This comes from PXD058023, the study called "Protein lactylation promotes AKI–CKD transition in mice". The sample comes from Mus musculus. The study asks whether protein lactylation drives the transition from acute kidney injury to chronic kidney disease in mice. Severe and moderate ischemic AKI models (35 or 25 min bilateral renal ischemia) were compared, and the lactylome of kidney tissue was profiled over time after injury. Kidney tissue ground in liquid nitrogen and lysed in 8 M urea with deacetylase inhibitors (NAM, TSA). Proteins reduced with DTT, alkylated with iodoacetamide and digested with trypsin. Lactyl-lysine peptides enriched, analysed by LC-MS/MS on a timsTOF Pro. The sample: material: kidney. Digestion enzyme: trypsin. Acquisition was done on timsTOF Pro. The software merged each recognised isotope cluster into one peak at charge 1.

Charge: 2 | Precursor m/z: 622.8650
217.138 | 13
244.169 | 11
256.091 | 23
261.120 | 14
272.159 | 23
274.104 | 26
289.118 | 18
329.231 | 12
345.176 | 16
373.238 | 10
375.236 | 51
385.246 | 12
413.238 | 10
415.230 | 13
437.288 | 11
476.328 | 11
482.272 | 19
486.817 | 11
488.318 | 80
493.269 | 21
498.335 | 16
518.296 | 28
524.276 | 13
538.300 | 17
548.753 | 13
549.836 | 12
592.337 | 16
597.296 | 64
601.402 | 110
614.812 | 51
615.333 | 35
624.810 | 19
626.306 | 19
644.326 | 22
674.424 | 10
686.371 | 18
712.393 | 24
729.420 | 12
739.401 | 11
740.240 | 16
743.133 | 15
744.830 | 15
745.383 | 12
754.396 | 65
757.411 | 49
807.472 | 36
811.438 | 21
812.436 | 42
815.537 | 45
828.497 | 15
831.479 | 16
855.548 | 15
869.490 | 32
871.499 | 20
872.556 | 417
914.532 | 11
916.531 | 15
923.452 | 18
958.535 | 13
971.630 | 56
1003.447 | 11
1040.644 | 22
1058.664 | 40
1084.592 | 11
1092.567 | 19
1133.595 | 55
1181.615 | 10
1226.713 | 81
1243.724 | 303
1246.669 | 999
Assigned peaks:
375.236	y3
488.318	y4
601.402	y5
815.537	y6
872.556	y7
971.630	y8
1058.664	y9
274.104	b3
644.326	b6
757.411	b7
1040.644	y9-H2O
256.091	b3-H2O
739.401	b7-H2O
729.420	a7
385.246	int GK[+86.0368]L
ID: ADSVGK[+86.0368]LLTVR
Match confidence: very likely, 90%
Modifications: hydroxyisobutyrylation on K6; Monoisotopic mass: 1243.7136 Da; Precursor mass error: +1.5 ppm; Share of listed intensity explained: 29%; Protein: DNA replication licensing factor MCM7 (Mcm7, Q61881); Protein positions: 154-164; Order not shown by the fragments: A1-D2, T9-R11